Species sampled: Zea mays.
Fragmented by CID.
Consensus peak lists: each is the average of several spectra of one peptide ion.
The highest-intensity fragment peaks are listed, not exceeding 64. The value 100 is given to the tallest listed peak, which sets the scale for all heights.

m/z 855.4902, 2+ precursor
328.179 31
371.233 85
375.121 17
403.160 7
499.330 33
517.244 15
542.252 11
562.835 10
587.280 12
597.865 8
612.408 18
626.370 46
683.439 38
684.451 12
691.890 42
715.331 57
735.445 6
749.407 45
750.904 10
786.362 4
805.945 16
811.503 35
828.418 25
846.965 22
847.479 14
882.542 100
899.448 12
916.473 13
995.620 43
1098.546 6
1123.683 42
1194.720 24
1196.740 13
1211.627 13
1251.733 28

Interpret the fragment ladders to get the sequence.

For precursor m/z 855.4902 and charge 2+: neutral mass 1708.966 Da.

Beginning at water plus a proton (19.018), read the y ions from the C-terminus:
y(n) 371.233: +352.215 = a gap, left open
y(n) 499.330: +128.097 = K
y(n) 612.408: +113.078 = L/I
y(n) 683.439: +71.031 = A
y(n) 811.503: +128.064 = Q
y(n) 882.542: +71.039 = A
y(n) 995.620: +113.078 = L/I
y(n) 1123.683: +128.063 = Q
y(n) 1194.720: +71.037 = A
y(n) 1251.733: +57.013 = G
Gap between the last y ion and the whole peptide (MH+): 458.24 = a gap, left open

b series (read from the N-terminus; start 1.007, a proton):
b(n) 328.179: +327.172 = a gap, left open
b(n) 587.280: +259.101 = maybe C + R, or M + Q; order not shown
b(n) 715.331: +128.051 = Q
b(n) 828.418: +113.087 = L/I
b(n) 899.448: +71.030 = A
b(n) 1098.546: +199.098 = maybe A + Q; order not shown
b(n) 1211.627: +113.081 = L/I

From b 328.179, y 1251.733 and the neutral mass: 131.07 = M

These steps get as far as [327.172 Da]MGAQLAQALK[352.215 Da], leaving the gaps open. L is written for L/I.

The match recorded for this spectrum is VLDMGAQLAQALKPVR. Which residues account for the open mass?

- VLD: calculated 327.179, observed 327.172
- PVR: calculated 352.222, observed 352.215
Calculated mass 1708.966 Da; observed 1708.966 Da.

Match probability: 99%
Peak identities: 371.233 (y3+), 499.330 (y4+), 612.408 (y5+), 683.439 (y6+), 811.503 (y7+), 882.542 (y8+), 995.620 (y9+), 1123.683 (y10+), 1194.720 (y11+), 597.865 (y11++), 1251.733 (y12+), 626.370 (y12++), 691.890 (y13++), 749.407 (y14++), 805.945 (y15++), 328.179 (b3+), 587.280 (b6+), 715.331 (b7+), 828.418 (b8+), 899.448 (b9+), 1098.546 (b11+), 1211.627 (b12+), 846.965 (parent-NH3++), 684.451 (y6+ isotope), 847.479 (parent-NH3++ isotope)